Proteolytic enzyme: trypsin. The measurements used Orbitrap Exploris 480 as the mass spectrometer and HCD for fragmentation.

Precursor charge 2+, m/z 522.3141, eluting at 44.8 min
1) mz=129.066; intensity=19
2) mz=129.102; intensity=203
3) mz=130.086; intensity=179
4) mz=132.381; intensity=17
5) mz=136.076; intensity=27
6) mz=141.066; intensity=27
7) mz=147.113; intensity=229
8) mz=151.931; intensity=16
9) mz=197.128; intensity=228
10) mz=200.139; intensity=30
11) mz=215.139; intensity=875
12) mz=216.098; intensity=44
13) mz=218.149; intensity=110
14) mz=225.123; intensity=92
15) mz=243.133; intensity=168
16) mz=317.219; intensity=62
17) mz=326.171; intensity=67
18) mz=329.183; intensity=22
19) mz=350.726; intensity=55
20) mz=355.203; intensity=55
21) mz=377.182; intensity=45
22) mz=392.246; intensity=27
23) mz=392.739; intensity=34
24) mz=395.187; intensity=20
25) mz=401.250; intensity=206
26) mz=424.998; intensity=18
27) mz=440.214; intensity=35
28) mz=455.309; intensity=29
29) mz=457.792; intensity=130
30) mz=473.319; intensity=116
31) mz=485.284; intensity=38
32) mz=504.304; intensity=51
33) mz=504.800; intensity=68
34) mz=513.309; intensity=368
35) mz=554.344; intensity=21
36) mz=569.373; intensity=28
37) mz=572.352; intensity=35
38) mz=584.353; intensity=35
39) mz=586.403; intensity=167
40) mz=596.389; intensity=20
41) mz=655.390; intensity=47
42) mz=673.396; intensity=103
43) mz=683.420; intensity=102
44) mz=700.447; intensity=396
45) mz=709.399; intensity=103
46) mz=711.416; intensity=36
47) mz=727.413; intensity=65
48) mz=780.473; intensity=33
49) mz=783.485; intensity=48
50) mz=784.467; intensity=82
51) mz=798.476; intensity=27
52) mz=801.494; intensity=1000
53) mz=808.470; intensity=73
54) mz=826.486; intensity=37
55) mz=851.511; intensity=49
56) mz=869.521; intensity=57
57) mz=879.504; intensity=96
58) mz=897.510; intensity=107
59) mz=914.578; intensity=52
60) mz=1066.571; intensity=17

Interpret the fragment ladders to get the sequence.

With a charge of 2+, the precursor at m/z 522.3141 amounts to 1042.614 Da as a neutral molecule.

We read the y series from the C-terminus, starting from water plus a proton (19.018):
y1 147.113: +128.095 = K
y2 218.149: +71.036 = A
y3 317.219: +99.070 = V
y4 473.319: +156.100 = R
y5 586.403: +113.084 = L/I
y6 700.447: +114.044 = N
y7 801.494: +101.047 = T
y8 914.578: +113.084 = L/I
From the last y ion to the whole peptide (MH+): 129.04 = E

b ions read from the N-terminal end; the starting point is a proton (1.007):
b2 243.133: +242.126 = tentatively E + L/I, or K + N, order unknown
b? 727.413: +484.280 = an open gap
b? 826.486: +99.073 = V
b? 897.510: +71.024 = A
Subtract the last b ion from the whole peptide (MH+, less water): 128.10 = K

The peptide comes out as ELTNLRVAK, calculated mass 1042.613 Da. These steps cannot tell L from I.

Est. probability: 99%
Marked peaks:
129.102,y1-H2O
130.086,y1-NH3
147.113,y1
200.139,y2-H2O
215.139,a2
216.098,internal-TN
218.149,y2
225.123,b2-H2O
243.133,b2
317.219,y3
326.171,b3-H2O
329.183,internal-LTN
350.726,y6²⁺
355.203,b6-H2O²⁺
392.246,y7-H2O²⁺
392.739,y7-NH3²⁺
401.250,y7²⁺
440.214,b4-H2O
455.309,y4-H2O
457.792,y8²⁺
473.319,y4
485.284,internal-TNLR
513.309,parent-H2O²⁺
569.373,y5-NH3
586.403,y5
683.420,y6-NH3
700.447,y6
709.399,b6-H2O
727.413,b6
783.485,y7-H2O
784.467,y7-NH3
801.494,y7
808.470,b7-H2O
826.486,b7
869.521,a8
879.504,b8-H2O
897.510,b8
914.578,y8